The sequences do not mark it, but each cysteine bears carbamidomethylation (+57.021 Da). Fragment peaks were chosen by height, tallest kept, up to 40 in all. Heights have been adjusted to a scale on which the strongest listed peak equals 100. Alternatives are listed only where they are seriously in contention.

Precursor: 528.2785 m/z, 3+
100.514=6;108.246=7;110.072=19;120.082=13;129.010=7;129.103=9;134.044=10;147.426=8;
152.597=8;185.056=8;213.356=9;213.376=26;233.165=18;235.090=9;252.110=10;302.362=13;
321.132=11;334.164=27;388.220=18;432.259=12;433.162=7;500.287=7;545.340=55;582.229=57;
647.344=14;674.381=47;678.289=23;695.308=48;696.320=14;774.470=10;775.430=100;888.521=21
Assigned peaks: 775.430 = y6 | 582.229 = b5 | 545.340 = y4 | 695.308 = b6 | 674.381 = y5 | 678.289 = b6-NH3 | 888.521 = y7 | 110.072 = immonium H | 388.220 = y6++ | 432.259 = y3 | 321.132 = b3-H2O | 252.110 = internal-NH | 129.103 = y1-H2O | 185.056 = b2-NH3 | 500.287 = internal-TEIR
Potential peptides:
  SNHNELLTEIREK - confident
Calculated mass: 1581.8111 Da
Matched intensity: 68%
Cleavages seen: 6 of 12
Taxon: Saccharomyces cerevisiae
Residues whose order the peaks leave open: S1-E5, R11-K13

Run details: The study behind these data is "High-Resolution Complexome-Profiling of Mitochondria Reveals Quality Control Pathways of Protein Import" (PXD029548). Sample origin: Saccharomyces cerevisiae. The sample: material: isolated mitochondria; extract: digitonin-solubilised protein complexes, blue native gel slice; fraction: gel slice 113. The protein sample was treated with trypsin for digestion. Instrument | Orbitrap Exploris 480.